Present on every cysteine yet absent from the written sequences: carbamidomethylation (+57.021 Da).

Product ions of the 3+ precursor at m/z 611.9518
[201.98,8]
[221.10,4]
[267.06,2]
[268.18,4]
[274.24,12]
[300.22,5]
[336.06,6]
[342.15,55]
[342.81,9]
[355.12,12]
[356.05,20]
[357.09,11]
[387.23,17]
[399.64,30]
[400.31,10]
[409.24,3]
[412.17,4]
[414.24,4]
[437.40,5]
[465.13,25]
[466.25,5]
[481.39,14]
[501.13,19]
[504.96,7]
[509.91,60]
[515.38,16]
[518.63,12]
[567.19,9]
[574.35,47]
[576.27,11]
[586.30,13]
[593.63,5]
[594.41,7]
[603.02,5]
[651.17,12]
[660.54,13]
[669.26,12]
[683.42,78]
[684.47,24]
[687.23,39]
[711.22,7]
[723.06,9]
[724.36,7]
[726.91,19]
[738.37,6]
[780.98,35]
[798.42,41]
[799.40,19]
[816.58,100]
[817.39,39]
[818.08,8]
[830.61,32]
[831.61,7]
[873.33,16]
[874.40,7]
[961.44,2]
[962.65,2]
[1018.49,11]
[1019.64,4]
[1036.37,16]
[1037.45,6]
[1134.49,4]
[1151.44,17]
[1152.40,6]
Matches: {"SNPDSWEGYDPAQLVR": 0.99}
Elemental formula: C80H116N22O28 | Calculated monoisotopic mass: 1832.8329 Da | Precursor mass error: +0.3 ppm | Bond coverage: 13 of 15 | Measured neutral mass: 1832.834 Da | Order not shown by the fragments: S1-N2, P3-D4
Peak labels: 816.58 = y14++; 683.42 = y6+; 509.91 = y9++; 342.15 = y6++; 574.35 = y10++; 798.42 = y7+; 687.23 = b6+; 780.98 = b14++; 830.61 = b15++; 399.64 = y7++ or b7-H2O++; 684.47 = y6+ isotope; 799.40 = y7+ isotope; 501.13 = b5+; 1151.44 = b10+; 387.23 = y3+; 873.33 = b8+; 515.38 = y4+; 1036.37 = b9+; 481.39 = y8++; 586.30 = y5+; 660.54 = b12++; 651.17 = b12-H2O++; 669.26 = b6-H2O+; 274.24 = y2+; 518.63 = b9++; 576.27 = b10++; 1018.49 = y9+; 567.19 = b10-H2O++; 201.98 = b2+; 724.36 = b13++; 874.40 = b8+ isotope; 1037.45 = b9+ isotope; 1152.40 = b10+ isotope; 437.40 = b8++; 414.24 = b4+; 1019.64 = y9+ isotope; 961.44 = y8+

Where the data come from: Sample from Arabidopsis thaliana. The proteins had been digested by trypsin. The instrument used was LTQ Orbitrap Velos. Low-resolution MS/MS; allow 0.5 m/z on fragment masses.